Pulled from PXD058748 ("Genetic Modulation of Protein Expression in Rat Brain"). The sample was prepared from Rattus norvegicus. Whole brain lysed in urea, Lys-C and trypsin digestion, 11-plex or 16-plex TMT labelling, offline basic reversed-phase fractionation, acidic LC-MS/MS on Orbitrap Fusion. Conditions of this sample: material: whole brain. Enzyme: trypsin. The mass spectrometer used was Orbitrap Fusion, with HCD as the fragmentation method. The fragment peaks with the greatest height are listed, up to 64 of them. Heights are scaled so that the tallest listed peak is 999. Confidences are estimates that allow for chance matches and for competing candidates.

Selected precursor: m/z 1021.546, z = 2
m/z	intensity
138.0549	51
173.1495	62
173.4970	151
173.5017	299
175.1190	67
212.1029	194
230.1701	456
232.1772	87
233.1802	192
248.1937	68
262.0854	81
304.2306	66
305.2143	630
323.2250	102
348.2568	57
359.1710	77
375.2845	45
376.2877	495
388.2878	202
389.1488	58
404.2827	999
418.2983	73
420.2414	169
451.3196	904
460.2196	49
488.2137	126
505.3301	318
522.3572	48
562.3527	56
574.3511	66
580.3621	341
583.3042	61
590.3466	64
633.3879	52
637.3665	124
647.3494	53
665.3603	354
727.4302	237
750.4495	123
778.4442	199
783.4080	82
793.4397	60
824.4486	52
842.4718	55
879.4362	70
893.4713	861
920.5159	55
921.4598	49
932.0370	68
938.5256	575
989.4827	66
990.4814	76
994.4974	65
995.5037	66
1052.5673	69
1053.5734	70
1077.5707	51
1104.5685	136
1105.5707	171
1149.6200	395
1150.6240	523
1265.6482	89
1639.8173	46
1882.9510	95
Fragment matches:
451.3196 y1
580.3621 y2
727.4302 y3
938.5256 y5
1052.5673 y6
1149.6200 y7
404.2827 b1
505.3301 b2
665.3603 b3
778.4442 b4
893.4713 b5
1104.5685 b7
562.3527 y2-H2O
824.4486 y4-NH3
920.5159 y5-H2O
647.3494 b3-H2O
376.2877 a1
637.3665 a3
750.4495 a4
212.1029 internal PN
262.0854 internal TC(cam)
359.1710 internal PNF
389.1488 internal C(cam)ID
488.2137 internal PNFE
305.2143 tag ion
1053.5734 y6 iso1
1105.5707 b7 iso1
1150.6240 y7 iso1
Potential peptides: {"(tmtpro)-VTC(cam)IDPNPNFEK(tmtpro)": "very high, 99%"}
Formula: C78[13C]14H146N18[15N]4O27S
Explained intensity: 71%
Backbone bonds with an ion: 10 of 11
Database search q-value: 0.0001
From protein: Thiol methyltransferase 1A (Tmt1a, Q3KRE2)
Protein's organism: Rattus norvegicus
Observed mass: 2041.077 Da
Order not fixed by the main ion series: P8-N9